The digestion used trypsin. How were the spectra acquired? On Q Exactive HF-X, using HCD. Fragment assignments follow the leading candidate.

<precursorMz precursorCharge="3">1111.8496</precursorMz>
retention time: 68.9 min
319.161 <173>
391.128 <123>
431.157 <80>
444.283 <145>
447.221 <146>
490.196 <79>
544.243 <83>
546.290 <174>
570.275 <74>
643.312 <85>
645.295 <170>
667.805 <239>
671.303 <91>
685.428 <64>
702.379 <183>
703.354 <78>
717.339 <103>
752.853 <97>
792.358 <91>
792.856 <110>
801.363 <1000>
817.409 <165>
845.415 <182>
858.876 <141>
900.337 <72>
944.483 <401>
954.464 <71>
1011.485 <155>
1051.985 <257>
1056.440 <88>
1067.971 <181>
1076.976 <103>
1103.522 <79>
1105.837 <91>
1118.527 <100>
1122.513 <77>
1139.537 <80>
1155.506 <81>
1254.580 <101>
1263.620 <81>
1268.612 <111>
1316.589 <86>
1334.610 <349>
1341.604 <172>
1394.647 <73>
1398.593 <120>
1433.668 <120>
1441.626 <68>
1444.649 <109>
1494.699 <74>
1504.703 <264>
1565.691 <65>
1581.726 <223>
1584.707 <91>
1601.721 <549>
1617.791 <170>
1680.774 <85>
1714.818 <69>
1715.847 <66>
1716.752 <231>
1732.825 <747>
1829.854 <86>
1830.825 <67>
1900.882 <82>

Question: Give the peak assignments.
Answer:
319.161,y3
447.221,y4
546.290,y5
702.379,y7
817.409,y8
954.464,y9
1011.485,y10
1139.537,y11
570.275,y11++
1254.580,y12
1341.604,y13
671.303,y13++
1601.721,y15
801.363,y15++
1716.752,y16
858.876,y16++
1900.882,y18
645.295,b5
845.415,b7
944.483,b8
1118.527,b9
1334.610,b11
667.805,b11++
1433.668,b12
717.339,b12++
1504.703,b13
752.853,b13++
1617.791,b14
1732.825,b15
1829.854,b16
1316.589,b23++
1394.647,b25++
1565.691,b28++
1122.513,y11-NH3
1584.707,y15-NH3
792.358,y15-H2O++
792.856,y15-NH3++
1714.818,b15-H2O
1105.837,precursor-H2O+++
391.128,int. C[+71.0371]TD
490.196,int. VC[+71.0371]TD

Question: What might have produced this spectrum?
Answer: ERFPDSIVC[+71.0371]TDVALDPYSDQGHDGVVQDGK
Match confidence: 90%